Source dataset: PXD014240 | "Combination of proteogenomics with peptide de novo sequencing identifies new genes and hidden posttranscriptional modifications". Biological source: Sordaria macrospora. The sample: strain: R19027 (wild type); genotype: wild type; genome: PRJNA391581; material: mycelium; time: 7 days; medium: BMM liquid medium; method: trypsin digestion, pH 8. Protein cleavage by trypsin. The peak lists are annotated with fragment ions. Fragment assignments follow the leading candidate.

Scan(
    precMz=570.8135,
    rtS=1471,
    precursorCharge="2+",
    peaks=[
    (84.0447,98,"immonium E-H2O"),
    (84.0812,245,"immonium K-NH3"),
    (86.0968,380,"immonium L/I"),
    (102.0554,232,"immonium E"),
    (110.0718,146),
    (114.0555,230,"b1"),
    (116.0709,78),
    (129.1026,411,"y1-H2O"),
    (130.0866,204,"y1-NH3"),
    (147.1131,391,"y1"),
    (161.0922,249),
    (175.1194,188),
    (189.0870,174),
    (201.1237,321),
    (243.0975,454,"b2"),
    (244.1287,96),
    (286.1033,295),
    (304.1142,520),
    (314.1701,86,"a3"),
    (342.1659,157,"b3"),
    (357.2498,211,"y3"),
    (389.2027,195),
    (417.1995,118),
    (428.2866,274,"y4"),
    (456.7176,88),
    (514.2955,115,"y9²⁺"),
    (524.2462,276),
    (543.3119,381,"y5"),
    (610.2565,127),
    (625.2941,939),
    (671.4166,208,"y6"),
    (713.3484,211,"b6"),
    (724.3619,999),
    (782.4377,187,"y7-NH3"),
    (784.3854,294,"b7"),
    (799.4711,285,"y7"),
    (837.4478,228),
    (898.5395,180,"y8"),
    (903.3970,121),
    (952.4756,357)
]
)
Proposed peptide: [Acetyl]-AEVQKDAPIK, probability 90%
Modifications: acetylation on the N-terminus
Formula: C50H85N13O17
Monoisotopic mass: 1139.6186 Da
Precursor mass error: -5.4 ppm
Share of listed intensity explained: 49%
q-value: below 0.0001
Protein: Eukaryotic translation initiation factor 3 subunit H (SMACR_03033, A0A8S8ZNR9)
Position in protein: 2-11
Taxon: Sordaria macrospora
Precursor neutral mass: 1139.612 Da
Stretches of unproven order: P8-I9
Probably mixed in: TSDIVTGYER, 2+, precursor 570.78. Ions: y1 175.1194 | b2 189.0870 | b3 304.1142 | b4 417.1995 | y4 524.2462 | y5 625.2941 | y6 724.3619 | y7 837.4478 | y8 952.4756